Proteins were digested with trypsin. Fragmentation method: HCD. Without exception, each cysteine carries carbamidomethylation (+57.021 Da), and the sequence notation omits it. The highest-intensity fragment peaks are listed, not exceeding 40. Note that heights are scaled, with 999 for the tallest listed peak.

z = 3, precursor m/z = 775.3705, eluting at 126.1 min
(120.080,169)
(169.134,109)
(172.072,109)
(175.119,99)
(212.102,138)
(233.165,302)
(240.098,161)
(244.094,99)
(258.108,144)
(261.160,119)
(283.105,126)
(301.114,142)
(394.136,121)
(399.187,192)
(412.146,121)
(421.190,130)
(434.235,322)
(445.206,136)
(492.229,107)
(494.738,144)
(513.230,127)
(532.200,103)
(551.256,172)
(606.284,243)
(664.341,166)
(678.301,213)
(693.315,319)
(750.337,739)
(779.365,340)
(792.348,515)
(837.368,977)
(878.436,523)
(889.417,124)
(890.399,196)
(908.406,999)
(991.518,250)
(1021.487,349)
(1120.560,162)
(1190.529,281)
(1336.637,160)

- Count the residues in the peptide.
  The peptide has 22 residues.

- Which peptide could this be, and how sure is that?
    FICAWNPVSDLLASGSGDSTAR 99%

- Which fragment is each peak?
  imm(F) at 120.08 | y_1+ at 175.12 | int NP at 212.10 | a_2+ at 233.17 | b_2+ at 261.16 | int PVSD at 399.19 | b_3+ at 421.19 | y_4+ at 434.24 | b_4+ at 492.23 | int CAWN at 532.20 | y_6+ at 606.28 | b_5+ at 678.30 | y_7+ at 693.32 | y_8+ at 750.34 | b_6+ at 792.35 | y_9+ at 837.37 | y_10-H2O+ at 890.40 | y_10+ at 908.41 | y_11+ at 1021.49 | b_10+ at 1190.53 | y_14+ at 1336.64